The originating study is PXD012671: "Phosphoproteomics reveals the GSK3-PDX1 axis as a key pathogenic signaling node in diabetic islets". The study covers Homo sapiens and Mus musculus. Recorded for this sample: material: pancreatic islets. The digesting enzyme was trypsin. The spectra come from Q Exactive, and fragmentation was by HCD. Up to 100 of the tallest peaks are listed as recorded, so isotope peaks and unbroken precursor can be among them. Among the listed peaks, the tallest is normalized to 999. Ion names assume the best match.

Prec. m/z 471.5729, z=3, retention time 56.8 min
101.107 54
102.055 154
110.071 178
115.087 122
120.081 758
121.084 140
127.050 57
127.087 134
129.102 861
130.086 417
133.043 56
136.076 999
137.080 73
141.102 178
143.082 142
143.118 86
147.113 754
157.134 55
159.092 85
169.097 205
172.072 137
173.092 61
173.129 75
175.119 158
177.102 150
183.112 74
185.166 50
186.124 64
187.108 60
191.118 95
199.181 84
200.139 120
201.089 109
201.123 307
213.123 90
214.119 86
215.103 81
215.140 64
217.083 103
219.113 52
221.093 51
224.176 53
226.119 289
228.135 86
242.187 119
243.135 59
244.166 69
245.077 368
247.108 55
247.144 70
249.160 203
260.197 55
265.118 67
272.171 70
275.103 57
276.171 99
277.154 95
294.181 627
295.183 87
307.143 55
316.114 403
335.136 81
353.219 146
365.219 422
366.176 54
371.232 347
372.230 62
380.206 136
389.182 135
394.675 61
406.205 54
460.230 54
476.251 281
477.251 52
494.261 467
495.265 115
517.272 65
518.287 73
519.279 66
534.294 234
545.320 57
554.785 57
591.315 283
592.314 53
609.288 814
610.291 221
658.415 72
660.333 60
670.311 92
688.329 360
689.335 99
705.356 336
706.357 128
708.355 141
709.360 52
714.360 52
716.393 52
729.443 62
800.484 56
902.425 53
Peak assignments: [(136.076, "Imm-Y"), (129.102, "y1-H2O"), (609.288, "y5"), (120.081, "Imm-F"), (147.113, "y1"), (294.181, "y2"), (494.261, "y4"), (365.219, "y3"), (130.086, "y1-NH3"), (316.114, "DEA internal"), (245.077, "DE internal"), (688.329, "b6-NH3"), (371.232, "b3"), (705.356, "b6"), (591.315, "b5"), (476.251, "y4-H2O"), (534.294, "b4"), (610.291, "y5 isotope"), (102.055, "Imm-E"), (353.219, "b3-H2O"), (708.355, "y6"), (121.084, "Imm-F isotope"), (172.072, "GN internal"), (706.357, "b6 isotope"), (242.187, "b2"), (495.265, "y4 isotope"), (201.089, "EA internal"), (217.083, "DE-CO internal"), (689.335, "b6-NH3 isotope"), (276.171, "y2-H2O"), (191.118, "AF-CO internal"), (277.154, "y2-NH3"), (295.183, "y2 isotope"), (214.119, "NV internal"), (215.103, "VD internal"), (335.136, "YGN internal"), (183.112, "y3^2+"), (137.080, "Imm-Y isotope"), (186.124, "NV-CO internal"), (215.140, "LE-CO internal"), (173.092, "EA-CO internal"), (187.108, "VD-CO internal"), (243.135, "LE internal"), (460.230, "b8^2+"), (101.107, "a1"), (224.176, "b2-H2O"), (592.314, "b5 isotope"), (902.425, "b8-NH3"), (477.251, "y4-H2O isotope"), (709.360, "y6 isotope"), (219.113, "AF internal"), (221.093, "YG internal")]
Match: KLEYGNVDEAFK (very high)
Mods: none
Molecular formula: C64H97N15O21
Calculated mass: 1411.6983 Da
Bond coverage: 10 of 11
Precursor neutral mass: 1411.697 Da
Residues whose order the peaks leave open: K1-L2